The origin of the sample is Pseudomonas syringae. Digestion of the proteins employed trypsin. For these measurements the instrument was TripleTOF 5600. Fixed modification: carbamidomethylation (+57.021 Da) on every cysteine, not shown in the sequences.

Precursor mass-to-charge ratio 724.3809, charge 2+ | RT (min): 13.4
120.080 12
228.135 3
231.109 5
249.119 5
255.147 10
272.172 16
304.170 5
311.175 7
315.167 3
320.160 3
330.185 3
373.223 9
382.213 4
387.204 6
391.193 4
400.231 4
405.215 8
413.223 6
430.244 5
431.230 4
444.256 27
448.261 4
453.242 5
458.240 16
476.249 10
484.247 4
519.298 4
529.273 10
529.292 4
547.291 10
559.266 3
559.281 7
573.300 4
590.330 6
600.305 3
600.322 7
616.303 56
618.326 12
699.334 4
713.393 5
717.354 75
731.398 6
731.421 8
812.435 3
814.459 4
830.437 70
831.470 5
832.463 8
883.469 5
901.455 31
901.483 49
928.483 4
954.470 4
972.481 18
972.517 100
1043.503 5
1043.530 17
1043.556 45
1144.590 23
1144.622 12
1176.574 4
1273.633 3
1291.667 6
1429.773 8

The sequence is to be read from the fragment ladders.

The precursor m/z of 724.3809 at charge 2+ translates to a neutral mass of 1446.747 Da.

y fragments, read from the C-terminus, starting with one water and one proton (19.018):
y2 272.172: +253.154 = maybe P + R; order not shown
y3 373.223: +101.051 = T
y4 444.256: +71.033 = A
y5 559.281: +115.025 = D
y6 616.303: +57.022 = G
y7 717.354: +101.051 = T
y8 830.437: +113.083 = L/I
y9 901.483: +71.046 = A
y10 972.517: +71.034 = A
y11 1043.556: +71.039 = A
y12 1144.590: +101.034 = T
y13 1291.667: +147.077 = F
The last y ion falls 156.09 short of MH+, which corresponds to maybe R, or G + V; order not shown

b ladder, read from the N-terminal end, beginning with a proton (1.007):
b(n) 304.170: +303.163 = maybe F + R; order not shown
b(n) 405.215: +101.045 = T
b(n) 476.249: +71.034 = A
b(n) 547.291: +71.042 = A
b(n) 618.326: +71.035 = A
b(n) 731.398: +113.072 = L/I
b(n) 832.463: +101.065 = T
b(n) 1273.633: +441.170 = an open gap
Taking water and the last b ion from MH+ leaves 156.11 = R

Given the precursor mass, the b ion at 1273.633 and the y ion at 272.172 break bonds that are 97.04 apart: P

What the steps support is <156.09>FTAAALTGDATPR; they leave the rest open. L stands for leucine or isoleucine, which have the same mass.

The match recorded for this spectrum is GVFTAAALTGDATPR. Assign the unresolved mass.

- GV: calculated 156.090, observed 156.09
The whole peptide comes to 1446.747 Da, against 1446.747 measured.

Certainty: 99%
Fragment annotation: 272.172 y2, 373.223 y3, 444.256 y4, 559.281 y5, 616.303 y6, 717.354 y7, 830.437 y8, 901.483 y9, 972.517 y10, 1043.556 y11, 1144.590 y12, 1291.667 y13, 304.170 b3, 405.215 b4, 476.249 b5, 547.291 b6, 618.326 b7, 731.398 b8, 832.463 b9, 1176.574 b13, 1273.633 b14, 255.147 y2-NH3, 699.334 y7-H2O, 812.435 y8-H2O, 883.469 y9-H2O, 387.204 b4-H2O, 458.240 b5-H2O, 529.273 b6-H2O, 600.322 b7-H2O, 713.393 b8-H2O, 814.459 b9-H2O, 519.298 a6, 590.330 a7, 315.167 int. TAAA, 320.160 int. FTA, 120.080 immonium F